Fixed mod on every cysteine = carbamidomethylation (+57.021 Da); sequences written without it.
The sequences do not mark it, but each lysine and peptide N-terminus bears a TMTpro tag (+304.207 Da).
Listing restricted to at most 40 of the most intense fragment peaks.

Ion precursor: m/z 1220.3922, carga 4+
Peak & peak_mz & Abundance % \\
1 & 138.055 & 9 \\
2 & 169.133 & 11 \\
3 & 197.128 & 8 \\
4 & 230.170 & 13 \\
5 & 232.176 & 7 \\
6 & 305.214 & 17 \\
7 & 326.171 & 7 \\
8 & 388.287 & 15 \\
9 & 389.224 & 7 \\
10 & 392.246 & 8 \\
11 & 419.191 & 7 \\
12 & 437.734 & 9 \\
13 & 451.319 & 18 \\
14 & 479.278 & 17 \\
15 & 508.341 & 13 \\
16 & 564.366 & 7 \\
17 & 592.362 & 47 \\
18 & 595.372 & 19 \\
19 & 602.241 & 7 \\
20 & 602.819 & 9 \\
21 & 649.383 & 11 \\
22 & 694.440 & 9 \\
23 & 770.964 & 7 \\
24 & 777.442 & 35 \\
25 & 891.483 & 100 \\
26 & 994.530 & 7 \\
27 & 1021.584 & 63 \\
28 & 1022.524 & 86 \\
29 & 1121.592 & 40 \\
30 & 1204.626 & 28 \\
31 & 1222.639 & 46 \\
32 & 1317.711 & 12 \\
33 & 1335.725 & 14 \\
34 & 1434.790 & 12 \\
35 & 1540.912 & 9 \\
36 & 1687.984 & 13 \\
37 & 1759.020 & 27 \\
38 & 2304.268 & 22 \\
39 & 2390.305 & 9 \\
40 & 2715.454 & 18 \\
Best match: SSIGQNMVTIVQSNGNLDPVESPEGYVAFSKPTEVSGK - 0.99
Modifications: only the fixed ones
Protein: Transferrin receptor protein 1 (Tfrc, Q62351)
Taxon: Mus musculus
Neutral mass: 4877.540 Da
Order not fixed by the main ion series: Q12-S22, P23-V27, S30-K31, P32-E34
Explained peaks: PV-CO internal at 169.13, PV internal at 197.13, intact tag at 305.21, LDP internal at 326.17, b1 at 392.25, y1 at 451.32, b2 at 479.28, y2 at 508.34, a3 at 564.37, b3 at 592.36, y3 at 595.37, b4 at 649.38, y4 at 694.44, y9²⁺ at 770.96, b5 at 777.44, b6 at 891.48, a7 at 994.53, y7 at 1021.58, b7 at 1022.52, b8 at 1121.59, b9-H2O at 1204.63, b9 at 1222.64, b10-H2O at 1317.71, b10 at 1335.73, b11 at 1434.79, y9 at 1540.91, y10 at 1687.98, y11 at 1759.02, y16 at 2304.27

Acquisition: Sampled organism(s): Mus musculus. Experimental condition: material: chondrocytes; extract: total protein (unenriched); fraction: 04. Cleaved with trypsin. These spectra were measured on Orbitrap Fusion Lumos.